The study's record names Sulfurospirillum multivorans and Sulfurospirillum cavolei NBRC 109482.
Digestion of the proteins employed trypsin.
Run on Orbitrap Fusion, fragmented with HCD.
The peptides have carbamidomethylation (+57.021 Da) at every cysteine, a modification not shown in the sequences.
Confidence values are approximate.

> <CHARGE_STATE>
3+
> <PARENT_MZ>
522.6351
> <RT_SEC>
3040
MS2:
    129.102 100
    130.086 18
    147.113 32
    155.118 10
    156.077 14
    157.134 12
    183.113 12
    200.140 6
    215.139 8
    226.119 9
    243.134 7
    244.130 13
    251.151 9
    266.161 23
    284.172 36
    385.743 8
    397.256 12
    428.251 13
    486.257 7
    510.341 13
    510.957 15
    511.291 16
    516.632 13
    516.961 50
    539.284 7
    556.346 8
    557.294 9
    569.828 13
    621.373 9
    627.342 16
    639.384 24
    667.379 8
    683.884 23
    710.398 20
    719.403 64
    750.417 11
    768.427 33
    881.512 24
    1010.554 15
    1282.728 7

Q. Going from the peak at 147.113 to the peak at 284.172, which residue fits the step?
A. The gap equals 137.059 and corresponds to histidine (H), which has a residue mass of 137.059.

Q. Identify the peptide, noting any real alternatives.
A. KAIDKELEELLHK
Certainty: 99%

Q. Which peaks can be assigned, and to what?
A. 129.102 -> y1-H2O, 130.086 -> y1-NH3, 147.113 -> y1, 183.113 -> b2-NH3, 200.140 -> b2, 215.139 -> int. EL-CO, 243.134 -> int. EL, 244.130 -> int. DK, 251.151 -> int. LH, 266.161 -> y2-H2O, 284.172 -> y2, 397.256 -> y3, 428.251 -> b4, 486.257 -> int. IDKE, 510.341 -> y4, 516.632 -> precursor-H2O^3+, 516.961 -> precursor-NH3^3+, 556.346 -> b5, 569.828 -> y9^2+, 621.373 -> y5-H2O, 627.342 -> y10^2+, 639.384 -> y5, 667.379 -> b6-H2O, 683.884 -> y11^2+, 710.398 -> b12^2+, 719.403 -> y12^2+, 750.417 -> y6-H2O, 768.427 -> y6, 881.512 -> y7, 1010.554 -> y8, 1282.728 -> b11